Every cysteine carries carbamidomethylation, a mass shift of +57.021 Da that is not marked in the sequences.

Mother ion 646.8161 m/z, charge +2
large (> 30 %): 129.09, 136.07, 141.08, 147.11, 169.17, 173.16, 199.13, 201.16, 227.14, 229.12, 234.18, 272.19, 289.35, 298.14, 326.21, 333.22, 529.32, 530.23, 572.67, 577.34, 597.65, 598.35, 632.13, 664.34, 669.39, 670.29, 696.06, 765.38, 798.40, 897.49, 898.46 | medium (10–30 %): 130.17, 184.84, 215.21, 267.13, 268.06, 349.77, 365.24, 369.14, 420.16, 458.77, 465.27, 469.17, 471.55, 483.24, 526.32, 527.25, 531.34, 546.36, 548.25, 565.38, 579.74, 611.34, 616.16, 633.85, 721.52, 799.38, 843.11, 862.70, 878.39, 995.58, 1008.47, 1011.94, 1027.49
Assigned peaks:
147.11  y1 +K
234.18  y2 +S
333.22  y3 +V
529.32  y5 +PV
995.58  y9
611.34  y11++ +PE
169.17  b2 +AP
298.14  b3 +E
526.32  b5 +VE
129.09  y1-H2O
669.39  y7-H3PO4
798.40  y8-H3PO4
878.39  y8-H2O
897.49  y9-H3PO4
141.08  a2
369.14  a4
597.65  precursor-H3PO4++
530.23  y5 M+1
670.29  y7-H3PO4 M+1
Candidates, best first:
1. APEVEAS[+79.9663]PVVSK: 0.99
Mods: phosphorylation on S7 | Molecular formula: C53H90N13O22P | Theoretical neutral mass: 1291.6061 Da | Precursor error: +8.9 ppm | Matched intensity: 37% | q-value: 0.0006 | Protein match: DNA repair protein XRS2 (XRS2, P33301) | Position in protein: 343-354 | Residues whose order the peaks leave open: V4-E5, A6-S7, P8-V9

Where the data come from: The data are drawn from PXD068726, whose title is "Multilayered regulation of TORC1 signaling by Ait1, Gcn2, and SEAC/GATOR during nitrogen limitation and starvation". The sample is from Saccharomyces cerevisiae. Enzymatic digestion was performed using trypsin. Instrument = Orbitrap Fusion Lumos. Expect fragment mass errors of up to 0.5 m/z.